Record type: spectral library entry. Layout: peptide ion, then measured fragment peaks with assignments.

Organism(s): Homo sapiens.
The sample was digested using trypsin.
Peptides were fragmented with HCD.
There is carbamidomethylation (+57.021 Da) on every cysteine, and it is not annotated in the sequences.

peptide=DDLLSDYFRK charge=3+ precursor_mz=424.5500
119.05	2	?
129.10	3	y1-H2O
130.09	2	y1-NH3
136.08	42	Imm-Y
136.09	2	?
143.05	1	?
143.12	2	?
147.12	8	y1
155.07	1	?
159.08	3	?
173.13	5	internal LS-CO
185.04	2	?
185.06	56	?
199.18	40	internal LL-CO
201.13	16	internal LS
203.07	45	a2
217.11	1	?
227.18	12	internal LL
229.12	5	internal DL
231.06	49	b2
231.09	2	?
232.78	1	?
239.11	2	?
253.14	3	?
262.14	9	?
273.06	1	?
280.13	5	?
281.12	2	?
298.14	12	?
303.22	1	y2
307.18	19	y4 2+
309.11	2	?
316.16	8	a3
344.15	11	b3
364.69	7	y5 2+
375.23	2	?
389.54	2	?
390.21	2	?
393.21	2	?
399.21	3	y6-H2O 2+
399.28	5	?
408.16	3	?
408.21	69	y6 2+
411.23	5	?
412.87	11	?
413.21	12	?
430.18	2	?
430.24	2	?
432.25	20	?
446.22	1	?
446.72	1	?
450.29	9	y3
455.75	5	y7-H2O 2+
460.22	2	?
464.75	100	y7 2+
502.77	18	?
508.25	2	?
508.63	2	?
512.80	2	?
515.76	3	?
516.76	7	?
517.96	1	?
521.22	2	?
521.30	53	y8 2+
538.28	14	?
552.28	22	?
566.28	2	?
578.81	10	y9 2+
595.31	5	?
596.33	2	y4-NH3
613.35	14	y4
620.32	2	?
670.31	2	?
687.32	2	?
727.34	3	?
728.38	15	y5
815.42	37	y6
928.51	3	y7
1137.88	2	?
1293.01	2	?
Confidence in the match: confident

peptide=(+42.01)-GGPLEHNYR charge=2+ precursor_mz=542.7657
110.07	14	Imm-H
120.08	5	?
127.09	9	internal GP-CO
129.10	12	?
129.11	1	?
130.09	5	?
136.08	10	Imm-Y
139.05	1	b2-H2O
147.11	4	?
155.08	13	internal GP
157.06	2	b2
157.13	1	?
158.09	1	y1-NH3
159.11	4	?
173.13	1	?
175.12	23	y1
183.15	15	internal PL-CO
187.11	1	?
187.15	10	?
197.13	1	?
201.12	2	?
211.15	7	internal PL
215.14	2	internal LE-CO
226.12	5	a3
240.17	4	?
243.14	1	internal LE
243.64	1	?
249.12	1	?
252.11	2	internal HN
254.12	62	b3
262.14	1	?
267.11	5	internal EH
268.17	2	internal GPL
292.17	2	?
295.15	10	y4 2+
338.19	13	y2
339.21	19	a4
340.19	9	internal PLE
342.15	1	?
350.66	5	y5-H2O 2+
359.67	5	y5 2+
367.20	16	b4
381.16	2	internal EHN
397.21	4	internal GPLE
398.21	2	?
416.21	8	y6 2+
418.17	1	?
435.20	2	y3-NH3
447.72	2	?
451.27	2	?
452.23	33	y3
455.73	2	y7-H2O 2+
456.23	3	y7-NH3 2+
464.74	55	y7 2+
481.61	2	?
484.25	2	y8-H2O 2+
485.24	1	?
488.42	1	?
493.25	38	y8 2+
493.70	1	?
496.24	3	b5
505.71	1	?
513.25	1	?
515.24	2	?
521.76	5	?
525.25	2	?
529.34	1	?
532.76	6	?
533.76	18	prec-H2O 2+
537.15	1	?
556.80	1	?
572.26	6	y4-NH3
573.28	2	?
589.29	100	y4
601.33	3	?
605.31	2	a6
626.31	2	?
633.30	9	b6
649.36	1	?
665.38	5	?
683.30	2	?
700.33	13	y5-H2O
701.32	5	?
718.33	87	y5
721.92	7	?
747.35	5	b7
754.38	2	?
755.37	2	?
786.75	1	?
813.41	2	y6-H2O
814.40	2	?
831.42	43	y6
833.44	2	?
848.39	2	?
882.41	2	?
883.42	2	?
910.43	2	?
928.47	12	y7
Confidence in the match: confident

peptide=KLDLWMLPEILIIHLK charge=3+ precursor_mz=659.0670
110.07	5	Imm-H
120.08	2	?
129.10	21	y1-H2O
130.07	3	?
130.09	4	y1-NH3
147.11	8	y1
159.09	10	Imm-W
197.17	3	?
199.11	22	internal PE-CO
199.18	12	internal IL-CO
217.14	2	?
223.16	5	internal IH-CO
227.10	65	internal PE
227.18	8	internal IL
233.17	5	?
242.15	5	?
242.19	6	b2
251.15	21	internal IH
260.20	19	y2
261.16	3	?
294.18	2	?
300.17	6	internal LW
312.19	5	?
315.04	5	?
318.13	6	internal WM
339.20	4	b3-H2O
340.19	31	b3-NH3
342.20	2	internal LDL
347.70	11	?
356.21	11	?
364.24	21	internal IIH
368.76	9	y6 2+
371.70	3	?
379.25	5	y3-H2O
392.23	2	?
397.26	37	y3
408.76	2	?
415.20	10	internal DLW
425.29	5	?
425.80	5	?
431.21	8	internal LWM
449.32	3	?
450.76	3	b7 2+
452.29	2	b4-H2O
453.27	13	b4-NH3
470.30	12	b4
473.25	2	?
477.32	15	internal LIIH
496.99	3	?
499.29	3	b8 2+
510.34	65	y4
520.34	7	?
528.29	4	?
529.35	3	y9-H2O 2+
538.35	88	y9 2+
546.24	11	internal DLWM
562.41	2	?
563.80	4	b9 2+
566.36	10	internal PEILI
590.41	13	?
594.89	7	y10 2+
606.35	3	?
620.34	5	b10 2+
623.43	94	y5
628.39	2	a5
631.34	2	?
638.36	3	b5-H2O
641.31	3	?
656.38	23	b5
676.89	3	b11 2+
679.44	4	internal PEILII
703.49	4	?
736.51	95	y6
759.42	5	a6
769.40	5	b6-H2O
770.39	6	b6-NH3
771.41	2	?
772.41	4	?
787.42	89	b6
816.50	9	?
849.60	47	y7
855.49	2	?
858.51	3	b14 2+
859.00	4	y14-NH3 2+
872.51	10	a7
882.50	5	b7-H2O
883.48	7	b7-NH3
900.50	100	b7
915.55	3	?
929.58	9	?
960.62	4	y8-H2O
978.64	19	y8
1039.67	2	?
1058.69	2	?
1075.69	77	y9
1126.60	48	b9
1188.78	4	y10
1239.69	19	b10
1352.78	5	b11
1353.76	5	?
Confidence in the match: confident

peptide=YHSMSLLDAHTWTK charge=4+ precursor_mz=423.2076
110.07	38	Imm-H
129.10	33	y1-H2O
130.07	12	?
130.09	26	y1-NH3
136.08	13	Imm-Y
147.11	35	y1
155.12	9	?
159.08	11	internal DA-CO
166.06	6	?
173.13	36	internal SL-CO
181.11	4	internal AH-CO
183.11	17	internal SL-H2O
187.07	5	internal DA
192.08	5	?
199.18	24	internal LL-CO
201.12	29	internal SL
209.10	20	internal AH
222.11	7	?
224.11	4	?
225.10	12	internal HS
227.18	8	internal LL
228.11	4	?
229.12	39	internal LD
230.15	8	y2-H2O
239.12	6	internal HT
246.11	11	?
248.16	27	y2
273.14	8	a2
284.10	22	?
288.14	6	internal TW
300.16	6	internal LDA
301.13	100	b2
306.12	9	?
310.15	4	internal AHT
324.13	11	internal DAH
327.67	6	y5-H2O 2+
336.68	14	y5 2+
337.18	7	?
342.20	5	internal LLD
346.17	4	?
352.14	5	?
356.14	4	internal HSM
363.19	8	y6-H2O 2+
366.12	8	?
369.19	5	?
370.15	23	b3-H2O
372.20	25	y6 2+
384.14	4	?
388.16	63	b3
405.19	5	?
407.17	5	?
409.22	7	?
420.71	8	y7-H2O 2+
425.18	11	internal DAHT
429.71	39	y7 2+
431.20	23	?
434.24	28	y3
437.22	9	internal LDAH
453.16	4	?
456.23	9	?
457.18	7	?
471.17	8	?
473.20	5	?
475.20	4	?
477.25	12	y8-H2O 2+
486.25	48	y8 2+
491.21	5	a4
501.19	16	b4-H2O
508.23	5	?
517.28	6	y4-H2O
519.20	13	b4
535.29	65	y4
538.26	7	?
542.79	4	y9 2+
560.23	8	?
569.26	4	b10-H2O 2+
570.22	12	?
578.24	8	a5
579.26	5	?
586.31	6	y10 2+
588.22	76	b5-H2O
593.25	5	?
606.24	64	b5
611.26	4	?
654.34	10	y5-H2O
672.35	33	y5
683.30	8	?
691.33	6	a6
694.30	8	?
701.31	26	b6-H2O
712.31	5	?
719.32	31	b6
724.35	4	?
725.37	6	y6-H2O
743.39	38	y6
807.38	7	?
825.40	5	?
840.41	6	y7-H2O
858.41	40	y7
971.50	9	y8
Confidence in the match: confident